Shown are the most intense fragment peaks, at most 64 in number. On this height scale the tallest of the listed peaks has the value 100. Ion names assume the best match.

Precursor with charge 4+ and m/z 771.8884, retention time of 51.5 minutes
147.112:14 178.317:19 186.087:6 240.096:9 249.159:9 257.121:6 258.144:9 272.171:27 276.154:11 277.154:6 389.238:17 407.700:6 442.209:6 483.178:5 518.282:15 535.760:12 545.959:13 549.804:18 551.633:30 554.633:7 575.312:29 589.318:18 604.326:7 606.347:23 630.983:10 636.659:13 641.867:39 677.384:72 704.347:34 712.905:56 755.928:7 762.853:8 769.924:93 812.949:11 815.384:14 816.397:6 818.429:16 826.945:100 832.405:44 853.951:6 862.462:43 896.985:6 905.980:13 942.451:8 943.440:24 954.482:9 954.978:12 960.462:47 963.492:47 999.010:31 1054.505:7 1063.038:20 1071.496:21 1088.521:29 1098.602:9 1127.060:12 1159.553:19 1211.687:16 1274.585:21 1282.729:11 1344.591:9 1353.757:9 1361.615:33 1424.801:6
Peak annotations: y1 (147.112), int. AN (186.087), a2 (249.159), int. QQ (257.121), y2-H2O (258.144), y2 (276.154), b2 (277.154), y3 (389.238), y7-H2O++ (407.700), y4 (518.282), y9-H2O++ (535.760), b10++ (549.804), b16+++ (551.633), b17+++ (575.312), y5 (589.318), b18+++ (604.326), b11++ (606.347), b12++ (641.867), b13++ (677.384), y6 (704.347), b14++ (712.905), b15++ (769.924), y7-NH3 (815.384), b16-NH3++ (818.429), b16++ (826.945), y7 (832.405), b17-NH3++ (853.951), b17++ (862.462), b18++ (905.980), y8-H2O (942.451), y8-NH3 (943.440), b19-H2O++ (954.482), b19-NH3++ (954.978), y8 (960.462), b19++ (963.492), b20++ (999.010), b21++ (1063.038), y9-NH3 (1071.496), y9 (1088.521), b10 (1098.602), b22++ (1127.060), y10 (1159.553), b11 (1211.687), y11 (1274.585), b12 (1282.729), y12-NH3 (1344.591), b13 (1353.757), y12 (1361.615), b14 (1424.801)
Peptide: LYSLHSARVAIAAANNASDAQQQDAELEK (99%)
Chemical formula: C130H210N40O47
Theoretical neutral mass: 3083.5272 Da
Protein: Eukaryotic translation initiation factor 3 subunit A (TIF32, A0A511K8Y7)
Residues: 280-308
Organism: Rhodotorula toruloides
Neutral mass: 3083.524 Da
Stretches of unproven order: L1-Y2, S3-A10

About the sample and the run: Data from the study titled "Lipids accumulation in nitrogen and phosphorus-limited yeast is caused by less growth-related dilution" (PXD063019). The study's record names Yarrowia lipolytica and Rhodotorula toruloides. Experimental condition: strain: IFO0880; material: cells; method: label-free data-dependent acquisition, Orbitrap Fusion Lumos. Protein digestion was performed with trypsin. Fragmentation: HCD.